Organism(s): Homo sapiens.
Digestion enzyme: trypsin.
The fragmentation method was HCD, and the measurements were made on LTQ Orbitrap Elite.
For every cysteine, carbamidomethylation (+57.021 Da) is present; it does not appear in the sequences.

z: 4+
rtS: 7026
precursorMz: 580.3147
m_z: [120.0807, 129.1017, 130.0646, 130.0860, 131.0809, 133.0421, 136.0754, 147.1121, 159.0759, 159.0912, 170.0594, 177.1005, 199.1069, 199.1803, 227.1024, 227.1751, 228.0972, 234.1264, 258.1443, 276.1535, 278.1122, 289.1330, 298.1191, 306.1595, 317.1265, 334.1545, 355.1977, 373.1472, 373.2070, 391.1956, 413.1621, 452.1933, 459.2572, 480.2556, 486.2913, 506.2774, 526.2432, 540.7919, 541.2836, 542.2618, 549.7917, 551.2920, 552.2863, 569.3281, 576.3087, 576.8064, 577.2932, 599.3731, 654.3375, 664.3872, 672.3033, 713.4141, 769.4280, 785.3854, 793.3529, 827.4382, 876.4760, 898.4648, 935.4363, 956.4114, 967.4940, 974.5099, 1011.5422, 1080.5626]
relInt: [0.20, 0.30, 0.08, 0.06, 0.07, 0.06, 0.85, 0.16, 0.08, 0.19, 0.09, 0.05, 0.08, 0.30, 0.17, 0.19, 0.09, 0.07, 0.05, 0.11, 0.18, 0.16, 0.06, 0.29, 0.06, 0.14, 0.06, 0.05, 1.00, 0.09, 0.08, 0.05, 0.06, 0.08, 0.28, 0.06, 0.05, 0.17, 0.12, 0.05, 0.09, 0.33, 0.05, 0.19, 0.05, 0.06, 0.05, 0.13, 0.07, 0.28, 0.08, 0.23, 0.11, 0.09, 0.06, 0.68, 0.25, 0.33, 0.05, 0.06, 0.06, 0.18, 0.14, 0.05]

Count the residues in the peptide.
Residue count: 21.

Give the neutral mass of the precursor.
Applying (m/z − 1.00728) × 4 yields 2317.230 Da.

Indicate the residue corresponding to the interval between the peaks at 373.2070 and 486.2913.
Gap of 113.0843 observed, consistent with residue mass 113.0841 for leucine or isoleucine (L/I).

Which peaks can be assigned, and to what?
y1 +K 147.11
y2 +E 276.15
y3 +P 373.21
y4 +L 486.29
y5 +L 599.37
y6 +N 713.41
y7 +Y 876.48
y12++ 654.34
b2 +LL 227.18
b7 769.43
b8 +E 898.46
b9 +L 1011.54
b9++ 506.28
b10++ +S 549.79
y1-H2O 129.10
y1-NH3 130.09
y2-H2O 258.14
y3-H2O 355.20
b10-H2O 1080.56
b10-H2O++ 540.79
b10-NH3++ 541.28
b11-H2O++ 576.31
b11-NH3++ 576.81
a2 199.18
int. SA-CO 131.08
int. SA 159.08
int. PE-CO 199.11
int. PE 227.10
int. YN 278.11
int. YNL 391.20
int. PDAE 413.16
Y immonium 136.08

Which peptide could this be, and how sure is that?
{"LLMKPDAELSASSVYNLLPEK": "99%"}

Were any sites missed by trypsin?
No missed cleavages.